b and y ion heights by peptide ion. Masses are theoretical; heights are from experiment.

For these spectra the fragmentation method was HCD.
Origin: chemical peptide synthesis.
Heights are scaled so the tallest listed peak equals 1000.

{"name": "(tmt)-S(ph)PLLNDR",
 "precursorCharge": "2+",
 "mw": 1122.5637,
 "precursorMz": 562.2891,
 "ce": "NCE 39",
 "mz_array": [949.4594, 834.4324, 727.4097, 720.3895, 630.3569, 607.3054, 517.2729, 404.1888, 397.1686, 364.2085, 290.1459, 175.1190],
 "intensity_array": [20, 30, 710, 40, 80, 150, 180, 110, 440, 10, 70, 1000],
 "annotation": ["b6", "b5", "y6", "b4", "y5", "b3", "y4", "y3", "b1", "y6²⁺", "y2", "y1"]}

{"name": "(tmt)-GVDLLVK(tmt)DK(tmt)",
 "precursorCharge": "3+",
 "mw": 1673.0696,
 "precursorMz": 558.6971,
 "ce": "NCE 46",
 "mz_array": [1060.7130, 947.6290, 848.5605, 826.5236, 727.4551, 694.4499, 649.9078, 644.9156, 614.3711, 592.3943, 587.4022, 530.8602, 501.2870, 491.3027, 474.3181, 424.7839, 386.2601, 376.2757, 287.1917],
 "intensity_array": [20, 40, 60, 130, 330, 60, 50, 20, 440, 20, 60, 30, 1000, 190, 30, 30, 160, 520, 220],
 "annotation": ["y5", "y4", "y3", "b6", "b5", "y8²⁺", "b8²⁺", "y7²⁺", "b4", "b7²⁺", "y6²⁺", "y5²⁺", "b3", "y2", "y4²⁺", "y3²⁺", "b2", "y1", "b1"]}

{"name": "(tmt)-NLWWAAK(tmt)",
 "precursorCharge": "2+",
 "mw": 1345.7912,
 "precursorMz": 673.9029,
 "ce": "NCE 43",
 "mz_array": [1003.5927, 971.5300, 900.4929, 890.5086, 829.4558, 704.4293, 643.3765, 518.3500, 457.2972, 447.3128, 376.2757, 344.2131],
 "intensity_array": [20, 20, 50, 50, 80, 200, 270, 340, 620, 330, 360, 1000],
 "annotation": ["y6", "b6", "b5", "y5", "b4", "y4", "b3", "y3", "b2", "y2", "y1", "b1"]}

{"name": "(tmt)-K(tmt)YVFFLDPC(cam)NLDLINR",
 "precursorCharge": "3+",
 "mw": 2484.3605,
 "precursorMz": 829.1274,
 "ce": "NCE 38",
 "mz_array": [1636.8152, 1489.7468, 1371.8077, 1342.6783, 1256.7808, 1229.5942, 1143.6967, 1114.5674, 1017.5146, 996.6282, 986.0261, 871.9706, 857.4839, 849.5599, 814.9492, 750.4915, 743.4410, 686.4075, 630.3569, 628.8940, 587.4281, 572.3520, 557.7873, 515.3300, 498.8178, 425.2836, 402.2459, 375.7494, 294.2177, 289.1619, 175.1190],
 "intensity_array": [20, 20, 120, 40, 30, 80, 110, 940, 140, 120, 20, 20, 200, 130, 30, 130, 110, 1000, 150, 170, 150, 610, 120, 650, 840, 750, 80, 410, 120, 80, 160],
 "annotation": ["y13", "y12", "b7", "y11", "b6", "y10", "b5", "y9", "y8", "b4", "b12²⁺", "b10²⁺", "y7", "b3", "b9²⁺", "b2", "y6", "b7²⁺", "y5", "b6²⁺", "b1", "b5²⁺", "y9²⁺", "y4", "b4²⁺", "b3²⁺", "y3", "b2²⁺", "b1²⁺", "y2", "y1"]}

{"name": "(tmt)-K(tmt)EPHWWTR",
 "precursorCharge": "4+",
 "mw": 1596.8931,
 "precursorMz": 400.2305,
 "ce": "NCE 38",
 "mz_array": [785.3842, 716.4707, 648.3253, 587.4281, 568.8345, 475.7948, 462.2459, 441.7221, 407.2654, 393.1957, 358.7390, 317.5323, 294.2177, 276.1666, 175.1190],
 "intensity_array": [70, 30, 490, 40, 20, 270, 540, 20, 500, 90, 1000, 20, 360, 220, 540],
 "annotation": ["y5", "b2", "y4", "b1", "b5²⁺", "b4²⁺", "y3", "y6²⁺", "b3²⁺", "y5²⁺", "b2²⁺", "b4³⁺", "b1²⁺", "y2", "y1"]}

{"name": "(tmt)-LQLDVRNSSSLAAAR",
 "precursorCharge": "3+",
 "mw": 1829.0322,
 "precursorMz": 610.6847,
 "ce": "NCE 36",
 "mz_array": [876.4534, 828.4675, 798.4922, 792.9490, 762.4105, 757.4304, 744.3999, 721.9119, 699.4238, 675.3784, 665.3698, 588.3464, 584.3969, 566.3151, 501.3144, 477.8003, 471.3128, 388.2303, 343.2543, 175.1190],
 "intensity_array": [70, 40, 20, 50, 40, 70, 40, 40, 490, 30, 40, 30, 20, 1000, 10, 20, 50, 20, 50, 100],
 "annotation": ["y9", "b14²⁺", "b5", "b13²⁺", "y8", "b12²⁺", "y14²⁺", "b11²⁺", "b4", "y7", "b10²⁺", "y6", "b3", "y11²⁺", "y5", "b6²⁺", "b2", "y4", "b1", "y1"]}

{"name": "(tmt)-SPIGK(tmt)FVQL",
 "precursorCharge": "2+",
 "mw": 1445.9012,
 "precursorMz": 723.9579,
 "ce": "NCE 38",
 "mz_array": [1187.7552, 1130.7135, 1088.6869, 1033.6608, 941.6184, 920.5767, 863.5552, 658.4105, 594.3813, 584.3605, 565.8604, 544.8470, 527.3391, 471.3128, 414.2550, 317.2022, 260.1605, 132.1019],
 "intensity_array": [10, 220, 20, 40, 20, 120, 20, 200, 300, 40, 50, 330, 100, 190, 20, 1000, 50, 10],
 "annotation": ["b7", "y8", "b6", "y7", "b5", "y6", "y5", "b8²⁺", "b7²⁺", "b4", "y8²⁺", "b6²⁺", "b3", "b5²⁺", "b2", "b1", "y2", "y1"]}